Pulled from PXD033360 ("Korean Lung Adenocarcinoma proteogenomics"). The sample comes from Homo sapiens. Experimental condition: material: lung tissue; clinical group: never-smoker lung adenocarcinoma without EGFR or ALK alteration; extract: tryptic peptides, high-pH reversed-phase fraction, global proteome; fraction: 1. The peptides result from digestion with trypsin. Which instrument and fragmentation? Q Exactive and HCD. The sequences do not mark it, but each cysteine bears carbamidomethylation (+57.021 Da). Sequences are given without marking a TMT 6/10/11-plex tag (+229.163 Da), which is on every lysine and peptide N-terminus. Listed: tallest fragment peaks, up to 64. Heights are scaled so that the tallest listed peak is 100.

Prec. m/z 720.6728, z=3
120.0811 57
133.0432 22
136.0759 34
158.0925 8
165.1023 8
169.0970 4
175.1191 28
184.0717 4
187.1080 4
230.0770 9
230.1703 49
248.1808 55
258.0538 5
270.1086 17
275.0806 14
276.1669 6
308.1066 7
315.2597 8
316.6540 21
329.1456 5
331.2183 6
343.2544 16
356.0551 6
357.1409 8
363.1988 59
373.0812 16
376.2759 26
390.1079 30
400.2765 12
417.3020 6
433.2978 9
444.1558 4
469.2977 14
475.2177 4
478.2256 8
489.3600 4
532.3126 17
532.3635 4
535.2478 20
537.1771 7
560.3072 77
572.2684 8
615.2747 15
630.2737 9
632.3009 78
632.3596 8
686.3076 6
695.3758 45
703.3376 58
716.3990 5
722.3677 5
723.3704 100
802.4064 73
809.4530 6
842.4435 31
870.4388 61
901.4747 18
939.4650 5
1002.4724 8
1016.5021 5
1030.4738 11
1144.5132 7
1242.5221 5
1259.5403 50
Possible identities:
* LGCYFCNDVVAPGDSTR: near certain
Mods: only the fixed ones; Chemical formula: C89[13C]4H143N24[15N]O30S2; Monoisotopic mass: 2158.9979 Da; Precursor error: -0.6 ppm; Bonds covered: 16 of 16; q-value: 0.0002; Species: Homo sapiens; Measured neutral mass: 2158.997 Da
Marked peaks:
175.1191,y1
276.1669,y2
363.1988,y3
478.2256,y4
535.2478,y5
632.3009,y6
316.6540,y6++
703.3376,y7
802.4064,y8
901.4747,y9
1016.5021,y10
343.2544,b1
400.2765,b2
560.3072,b3
723.3704,b4
870.4388,b5
1030.4738,b6
1144.5132,b7
1259.5403,b8
158.0925,y1-NH3
615.2747,y6-NH3
686.3076,y7-NH3
1242.5221,b8-NH3
315.2597,a1
532.3126,a3
695.3758,a4
842.4435,a5
1002.4724,a6
169.0970,AP internal
230.0770,ND internal
270.1086,PGD internal
275.0806,CN internal
308.1066,FC internal
329.1456,NDV internal
357.1409,PGDS internal
390.1079,CND internal
537.1771,FCND internal
120.0811,F immonium
133.0432,C(cam) immonium
136.0759,Y immonium
230.1703,whole tag